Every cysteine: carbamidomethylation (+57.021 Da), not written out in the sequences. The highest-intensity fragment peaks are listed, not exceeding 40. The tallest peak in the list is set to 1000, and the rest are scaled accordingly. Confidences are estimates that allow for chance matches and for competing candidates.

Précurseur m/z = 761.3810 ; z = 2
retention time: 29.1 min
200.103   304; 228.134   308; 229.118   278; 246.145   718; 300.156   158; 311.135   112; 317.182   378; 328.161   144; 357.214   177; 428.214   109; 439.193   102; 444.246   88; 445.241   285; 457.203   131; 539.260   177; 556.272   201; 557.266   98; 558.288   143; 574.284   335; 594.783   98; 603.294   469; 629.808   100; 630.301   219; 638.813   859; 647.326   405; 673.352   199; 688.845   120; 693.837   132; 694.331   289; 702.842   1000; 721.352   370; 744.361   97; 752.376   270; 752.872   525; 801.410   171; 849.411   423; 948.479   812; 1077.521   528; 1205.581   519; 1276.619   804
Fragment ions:
246.145 → y2
317.182 → y3
445.241 → y4
574.284 → y5
673.352 → y6
801.410 → y7
357.214 → b3
444.246 → b4
558.288 → b5
721.352 → b6
849.411 → b7
948.479 → b8
1077.521 → b9
539.260 → b9++
1205.581 → b10
603.294 → b10++
1276.619 → b11
638.813 → b11++
702.842 → b12++
228.134 → y2-H2O
229.118 → y2-NH3
300.156 → y3-NH3
428.214 → y4-NH3
556.272 → y5-H2O
594.783 → b10-NH3++
629.808 → b11-H2O++
630.301 → b11-NH3++
693.837 → b12-H2O++
694.331 → b12-NH3++
752.376 → precursor-H2O++
752.872 → precursor-NH3++
200.103 → QA internal
328.161 → QAQ internal
457.203 → EQAQ internal
Sequence: KDISNYQVEQAQV, probability 0.99
Modifications: none | Formula: C65H104N18O24 | Intensity explained: 93% | Measured neutral mass: 1520.747 Da | Order taken from the database: K1-I3

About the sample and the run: Experimental condition: run type: standard. The method of fragmentation was HCD. The peptides are synthetic standards.